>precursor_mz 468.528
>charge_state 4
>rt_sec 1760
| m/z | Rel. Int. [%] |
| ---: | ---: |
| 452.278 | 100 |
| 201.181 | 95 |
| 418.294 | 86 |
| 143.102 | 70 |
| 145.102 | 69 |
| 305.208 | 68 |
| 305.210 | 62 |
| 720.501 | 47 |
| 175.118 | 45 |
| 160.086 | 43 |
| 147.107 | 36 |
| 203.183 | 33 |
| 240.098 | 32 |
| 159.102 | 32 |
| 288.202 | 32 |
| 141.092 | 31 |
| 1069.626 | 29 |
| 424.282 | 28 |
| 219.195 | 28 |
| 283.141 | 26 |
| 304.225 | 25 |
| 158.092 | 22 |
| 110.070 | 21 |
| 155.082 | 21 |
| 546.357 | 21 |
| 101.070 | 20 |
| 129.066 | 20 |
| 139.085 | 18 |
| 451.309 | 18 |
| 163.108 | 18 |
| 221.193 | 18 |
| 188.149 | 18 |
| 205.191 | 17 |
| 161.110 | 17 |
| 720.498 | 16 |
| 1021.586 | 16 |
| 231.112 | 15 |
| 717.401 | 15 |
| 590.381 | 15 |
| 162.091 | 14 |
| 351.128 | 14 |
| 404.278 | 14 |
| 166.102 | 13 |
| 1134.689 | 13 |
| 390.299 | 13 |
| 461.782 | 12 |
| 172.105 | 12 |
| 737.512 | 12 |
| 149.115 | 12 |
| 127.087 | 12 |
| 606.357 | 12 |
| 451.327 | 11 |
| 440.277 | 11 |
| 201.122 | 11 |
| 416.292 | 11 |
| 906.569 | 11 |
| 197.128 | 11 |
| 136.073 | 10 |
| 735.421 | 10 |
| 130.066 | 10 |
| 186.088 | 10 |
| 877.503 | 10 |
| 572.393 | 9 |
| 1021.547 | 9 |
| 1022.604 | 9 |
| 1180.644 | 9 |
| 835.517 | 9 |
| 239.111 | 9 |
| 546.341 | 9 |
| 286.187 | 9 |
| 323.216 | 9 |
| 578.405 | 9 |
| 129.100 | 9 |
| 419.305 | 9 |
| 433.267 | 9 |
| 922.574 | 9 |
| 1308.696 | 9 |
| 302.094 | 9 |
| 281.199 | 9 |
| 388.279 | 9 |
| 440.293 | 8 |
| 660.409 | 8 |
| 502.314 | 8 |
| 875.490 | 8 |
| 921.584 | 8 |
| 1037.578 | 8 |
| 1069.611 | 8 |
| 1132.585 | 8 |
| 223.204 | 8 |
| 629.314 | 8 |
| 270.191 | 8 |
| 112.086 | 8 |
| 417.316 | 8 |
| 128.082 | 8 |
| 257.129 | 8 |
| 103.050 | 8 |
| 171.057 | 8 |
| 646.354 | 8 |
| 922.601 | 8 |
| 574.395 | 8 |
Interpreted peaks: b1 418.294, intact tag 305.210, y3 720.501, y1 175.118, y6 1069.626, y1-NH3 158.092, b2 546.357, Imm-Q 101.070, y2-NH3 590.381, a1 390.299, y5^2+ 461.782, y7-NH3 1180.644, y4 835.517, y8-NH3 1308.696, Imm-R-NH3 112.086
Putative peptide: (itraq8)-IQQQFSDLK(itraq8)R
Confidence in the match: almost certain, 99%
Modifications: an iTRAQ 8-plex tag on the N-terminus and an iTRAQ 8-plex tag on K9; Molecular formula: C69[13C]14H139N23[15N]2O23; Monoisotopic mass: 1870.0886 Da; Explained intensity: 21%; Backbone bonds with an ion: 7 of 9; Protein's organism: Mus musculus; Measured neutral mass: 1870.083 Da; Residues whose order the peaks leave open: L8-K9

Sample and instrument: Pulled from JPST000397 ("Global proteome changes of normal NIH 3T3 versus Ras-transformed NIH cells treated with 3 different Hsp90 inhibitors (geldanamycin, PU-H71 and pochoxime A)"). Sample organism: Mus musculus. Sample conditions: material: cultured fibroblast cells; time: 24 h treatment; medium: DMEM with 10% fetal bovine serum; mixed in run: normal NIH-3T3 and Ras-transformed NIH-3T3 cells treated with vehicle (DMSO), geldanamycin, PU-H71 or pochoxime A. For digestion, trypsin was used. Instrument used: TripleTOF 5600.